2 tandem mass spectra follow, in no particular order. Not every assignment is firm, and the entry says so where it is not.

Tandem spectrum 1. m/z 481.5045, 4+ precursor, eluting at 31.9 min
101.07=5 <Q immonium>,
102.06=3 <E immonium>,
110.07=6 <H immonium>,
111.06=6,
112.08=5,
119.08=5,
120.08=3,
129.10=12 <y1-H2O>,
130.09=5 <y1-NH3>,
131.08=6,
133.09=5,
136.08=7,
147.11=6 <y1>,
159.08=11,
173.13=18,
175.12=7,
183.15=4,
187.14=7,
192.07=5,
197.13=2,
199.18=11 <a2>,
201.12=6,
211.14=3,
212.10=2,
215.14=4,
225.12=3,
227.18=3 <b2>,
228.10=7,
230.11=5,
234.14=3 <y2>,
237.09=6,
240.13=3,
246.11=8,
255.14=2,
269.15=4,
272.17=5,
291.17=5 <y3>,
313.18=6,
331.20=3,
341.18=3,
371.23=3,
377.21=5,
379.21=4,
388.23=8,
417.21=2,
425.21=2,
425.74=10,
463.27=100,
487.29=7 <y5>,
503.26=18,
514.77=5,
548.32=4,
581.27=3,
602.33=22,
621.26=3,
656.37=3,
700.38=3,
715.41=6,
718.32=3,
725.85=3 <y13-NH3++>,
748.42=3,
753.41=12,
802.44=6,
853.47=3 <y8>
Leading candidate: LLTQQENDKHQTPVGSK
Assignment confidence: fairly high, 90%
Formula: C81H135N25O29

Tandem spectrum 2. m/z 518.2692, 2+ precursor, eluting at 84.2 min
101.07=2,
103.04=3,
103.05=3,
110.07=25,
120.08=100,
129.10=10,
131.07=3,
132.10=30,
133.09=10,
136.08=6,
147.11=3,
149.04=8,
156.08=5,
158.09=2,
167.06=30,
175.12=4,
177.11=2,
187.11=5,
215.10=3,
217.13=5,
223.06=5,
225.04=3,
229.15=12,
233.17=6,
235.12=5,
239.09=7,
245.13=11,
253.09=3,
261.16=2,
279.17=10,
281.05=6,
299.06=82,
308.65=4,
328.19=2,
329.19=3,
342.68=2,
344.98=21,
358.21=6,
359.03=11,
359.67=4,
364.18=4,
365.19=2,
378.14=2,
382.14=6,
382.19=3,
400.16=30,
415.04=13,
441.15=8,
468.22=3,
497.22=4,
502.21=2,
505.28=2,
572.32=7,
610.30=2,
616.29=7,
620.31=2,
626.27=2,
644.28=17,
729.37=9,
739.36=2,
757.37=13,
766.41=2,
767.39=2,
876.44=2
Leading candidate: none found

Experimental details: Organism of origin: Drosophila melanogaster. Proteins were subjected to digestion with trypsin. Instrument = Q Exactive; fragmentation = HCD.